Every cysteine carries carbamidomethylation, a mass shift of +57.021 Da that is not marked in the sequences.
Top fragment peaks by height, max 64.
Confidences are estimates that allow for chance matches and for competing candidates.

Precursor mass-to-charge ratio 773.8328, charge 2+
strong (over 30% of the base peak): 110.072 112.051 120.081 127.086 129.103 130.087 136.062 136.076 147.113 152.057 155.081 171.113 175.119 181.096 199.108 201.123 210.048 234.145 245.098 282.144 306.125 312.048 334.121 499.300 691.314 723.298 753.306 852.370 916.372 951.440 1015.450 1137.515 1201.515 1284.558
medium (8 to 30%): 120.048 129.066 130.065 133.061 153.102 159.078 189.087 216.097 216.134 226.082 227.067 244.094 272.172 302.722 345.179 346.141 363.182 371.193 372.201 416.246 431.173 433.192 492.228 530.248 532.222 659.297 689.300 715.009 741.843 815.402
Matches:
#1 TPM[+15.9949]WVYNM[+15.9949]EESK (prob. 0.99)
Modifications: oxidation on M3 and oxidation on M8 | Molecular formula: C67H99N15O23S2 | Theoretical neutral mass: 1545.6480 Da | Precursor error: +2.0 ppm | Intensity explained: 50% | Backbone bonds with an ion: 10 of 11 | Species: Caenorhabditis elegans | Residues the ladder does not order: N7-M8
Labelled peaks: 129.103 y1-H2O | 130.087 y1-NH3 | 136.076 immonium Y | 147.113 y1 | 171.113 a2 | 181.096 b2-H2O | 199.108 b2 | 216.134 y2-H2O | 234.145 y2 | 282.144 b3-CH4SO | 345.179 y3-H2O | 346.141 b3 | 363.182 y3 | 431.173 int PM[+15.9949]W | 433.192 int M[+15.9949]WV | 492.228 y4 | 532.222 b4 | 723.298 y11++ | 753.306 y6 | 852.370 y7-CH4SO | 916.372 y7 | 951.440 y8-CH4SO | 1015.450 y8 | 1137.515 y9-CH4SO | 1201.515 y9 | 1284.558 y10-CH4SO

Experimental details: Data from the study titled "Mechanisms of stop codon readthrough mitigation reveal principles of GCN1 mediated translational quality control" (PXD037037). Organisms in this study: Caenorhabditis elegans and Homo sapiens. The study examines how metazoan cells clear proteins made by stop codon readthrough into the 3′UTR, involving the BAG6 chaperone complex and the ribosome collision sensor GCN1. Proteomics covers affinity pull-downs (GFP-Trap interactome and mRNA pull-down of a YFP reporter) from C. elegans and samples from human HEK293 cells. The sample was digested using trypsin. Measured on Q Exactive HF (HCD).